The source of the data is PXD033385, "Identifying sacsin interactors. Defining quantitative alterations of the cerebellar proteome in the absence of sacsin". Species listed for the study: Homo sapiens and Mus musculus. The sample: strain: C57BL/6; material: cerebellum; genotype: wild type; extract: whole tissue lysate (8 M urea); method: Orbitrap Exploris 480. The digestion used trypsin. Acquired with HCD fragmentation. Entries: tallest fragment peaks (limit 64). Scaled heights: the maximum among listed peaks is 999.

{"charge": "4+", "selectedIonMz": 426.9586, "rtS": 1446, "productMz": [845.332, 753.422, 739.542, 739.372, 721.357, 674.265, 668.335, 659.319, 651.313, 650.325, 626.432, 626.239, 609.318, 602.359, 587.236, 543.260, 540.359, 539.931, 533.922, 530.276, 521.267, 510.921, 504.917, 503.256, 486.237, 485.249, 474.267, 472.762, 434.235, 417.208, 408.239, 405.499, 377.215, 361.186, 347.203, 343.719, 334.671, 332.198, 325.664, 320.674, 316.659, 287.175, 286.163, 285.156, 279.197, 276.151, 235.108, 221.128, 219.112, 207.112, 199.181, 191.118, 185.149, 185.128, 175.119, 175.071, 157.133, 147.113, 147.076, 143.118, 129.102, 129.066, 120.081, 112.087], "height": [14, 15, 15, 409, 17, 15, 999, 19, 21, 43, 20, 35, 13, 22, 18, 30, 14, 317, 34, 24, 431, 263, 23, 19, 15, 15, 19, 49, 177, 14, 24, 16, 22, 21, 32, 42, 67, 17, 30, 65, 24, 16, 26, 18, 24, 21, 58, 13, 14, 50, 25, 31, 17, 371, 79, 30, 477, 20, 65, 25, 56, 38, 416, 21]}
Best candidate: SSGREEDEEELLRR (99%)
Modified residues: none
Elemental formula: C67H113N23O29
Monoisotopic mass: 1703.8075 Da
Error: -1.3 ppm
Matched intensity: 26%
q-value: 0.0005
Protein match: Actin-binding LIM protein 1 (Ablim1, Q8K4G5)
Position in protein: 670-683
Explained peaks: 175.119: y1, 279.197: y4(2+), 343.719: y5(2+), 408.239: y6(2+), 472.762: y7(2+), 530.276: y8(2+), 659.319: y10(2+), 510.921: y12(3+), 539.931: y13(3+), 175.071: b2, 540.359: y4-NH3, 521.267: y8-H2O(2+), 147.076: a2, 112.087: imm(R-NH3)
Likely also present: LAFSSTAR, charge 2, m/z 426.73; its peaks: 185.128: b2, 332.198: b3, 347.203: y3, 434.235: y4, 668.335: y6, 739.372: y7